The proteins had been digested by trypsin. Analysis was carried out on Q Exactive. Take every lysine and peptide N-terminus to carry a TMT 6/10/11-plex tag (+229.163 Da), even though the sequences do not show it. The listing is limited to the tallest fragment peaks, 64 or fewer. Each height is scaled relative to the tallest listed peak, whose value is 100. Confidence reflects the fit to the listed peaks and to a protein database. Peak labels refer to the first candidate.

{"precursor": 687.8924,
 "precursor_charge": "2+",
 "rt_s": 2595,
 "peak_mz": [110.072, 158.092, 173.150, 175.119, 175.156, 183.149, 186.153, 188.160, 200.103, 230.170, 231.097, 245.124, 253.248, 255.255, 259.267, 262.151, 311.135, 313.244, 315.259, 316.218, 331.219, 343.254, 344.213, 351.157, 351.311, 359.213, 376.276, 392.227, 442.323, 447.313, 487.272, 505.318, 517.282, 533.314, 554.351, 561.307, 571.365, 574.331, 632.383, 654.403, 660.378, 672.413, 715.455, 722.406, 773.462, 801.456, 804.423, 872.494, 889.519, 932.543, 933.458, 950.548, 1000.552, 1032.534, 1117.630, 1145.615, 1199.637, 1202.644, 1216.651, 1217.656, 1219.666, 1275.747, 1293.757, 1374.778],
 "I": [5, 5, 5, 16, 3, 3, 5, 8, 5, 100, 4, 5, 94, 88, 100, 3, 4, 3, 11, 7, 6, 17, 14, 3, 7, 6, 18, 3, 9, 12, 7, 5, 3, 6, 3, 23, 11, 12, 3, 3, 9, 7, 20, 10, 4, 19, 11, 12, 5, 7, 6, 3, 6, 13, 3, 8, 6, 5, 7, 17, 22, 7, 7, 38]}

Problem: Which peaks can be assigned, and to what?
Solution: 175.119 [y1 +R], 262.151 [y2 +S], 574.331 [y5 +AQL], 804.423 [y7 +TE], 933.458 [y8 +E], 1032.534 [y9 +V], 343.254 [b1 +L], 442.323 [b2 +V], 571.365 [b3 +E], 672.413 [b4 +T], 801.456 [b5 +E], 872.494 [b6 +A], 1000.552 [b7 +Q], 158.092 [y1-NH3], 245.124 [y2-NH3], 654.403 [b4-H2O], 315.259 [a1], 773.462 [a5], 1374.778 [p], 230.170 [whole tag]

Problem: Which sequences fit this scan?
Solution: LVETEAQLSR (confidence 0.99)